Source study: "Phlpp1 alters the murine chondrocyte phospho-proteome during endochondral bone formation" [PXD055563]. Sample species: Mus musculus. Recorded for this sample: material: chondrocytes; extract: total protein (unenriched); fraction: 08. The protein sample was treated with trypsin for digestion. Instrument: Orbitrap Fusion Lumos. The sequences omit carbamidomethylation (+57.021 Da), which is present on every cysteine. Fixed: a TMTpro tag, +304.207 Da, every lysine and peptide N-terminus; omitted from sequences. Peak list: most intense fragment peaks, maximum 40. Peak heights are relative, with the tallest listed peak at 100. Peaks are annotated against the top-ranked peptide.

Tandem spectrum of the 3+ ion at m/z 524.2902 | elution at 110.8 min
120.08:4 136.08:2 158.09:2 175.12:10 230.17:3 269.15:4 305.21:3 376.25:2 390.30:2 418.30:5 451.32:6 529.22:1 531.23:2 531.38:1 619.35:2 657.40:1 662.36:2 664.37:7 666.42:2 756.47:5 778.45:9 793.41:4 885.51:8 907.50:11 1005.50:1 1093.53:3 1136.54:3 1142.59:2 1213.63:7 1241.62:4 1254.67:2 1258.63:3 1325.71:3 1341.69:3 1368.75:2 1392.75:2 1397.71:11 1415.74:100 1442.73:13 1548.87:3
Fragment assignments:
y1 +R	175.12
y7	657.40
y8 +V	756.47
y9 +E(na)	907.50
b1 +L	418.30
b3 +MD	664.37
b9	1254.67
b10 +A	1325.71
y1-NH3	158.09
y10-NH3	1005.50
y11-NH3	1136.54
a1	390.30
whole tag	305.21
Assignment: LMDEVAGIVAAR and a sodium ion in place of a proton (+21.982 Da), position not fixed by the fragments - fairly high
Protein match: Cytosolic acyl coenzyme A thioester hydrolase (Acot7, Q91V12)
Protein positions: 254-265
Species: Mus musculus